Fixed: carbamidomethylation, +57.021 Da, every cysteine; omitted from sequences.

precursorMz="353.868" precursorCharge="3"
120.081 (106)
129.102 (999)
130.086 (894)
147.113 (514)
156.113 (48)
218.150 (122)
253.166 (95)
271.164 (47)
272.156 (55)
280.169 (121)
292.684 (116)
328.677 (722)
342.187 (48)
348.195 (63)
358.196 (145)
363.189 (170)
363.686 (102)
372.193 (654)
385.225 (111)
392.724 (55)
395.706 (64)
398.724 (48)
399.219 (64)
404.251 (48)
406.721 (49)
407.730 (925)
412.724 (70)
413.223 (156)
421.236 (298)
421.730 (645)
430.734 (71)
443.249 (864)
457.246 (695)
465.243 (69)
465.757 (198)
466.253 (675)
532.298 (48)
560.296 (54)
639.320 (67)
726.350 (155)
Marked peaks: 147.113 (y1) | 218.150 (y2) | 404.251 (y4) | 395.706 (y7^2) | 271.164 (b4^2) | 328.677 (b5^2) | 372.193 (b6^2) | 421.730 (b7^2) | 457.246 (b8^2) | 129.102 (y1-18) | 130.086 (y1-17) | 465.243 (y8-17^2) | 253.166 (b2-17) | 639.320 (b5-17) | 726.350 (b6-17) | 363.189 (b6-18^2) | 412.724 (b7-18^2) | 348.195 (precursor-17^3)
Interpretation: LRDRDSVAK
Confidence: 0.99
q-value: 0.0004
Source protein: Large ribosomal subunit protein bL17 (rplQ, Q2SU54)
Position in protein: 70-78
Precursor neutral mass: 1058.582 Da
Residues whose order the peaks leave open: L1-R2, D3-R4

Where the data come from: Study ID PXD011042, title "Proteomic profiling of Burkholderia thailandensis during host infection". Species in the dataset: Homo sapiens and Burkholderia thailandensis. The sample: extract: total lysate (input); fraction: gel band 10. Digestion: trypsin. Instrument for these spectra: Q Exactive.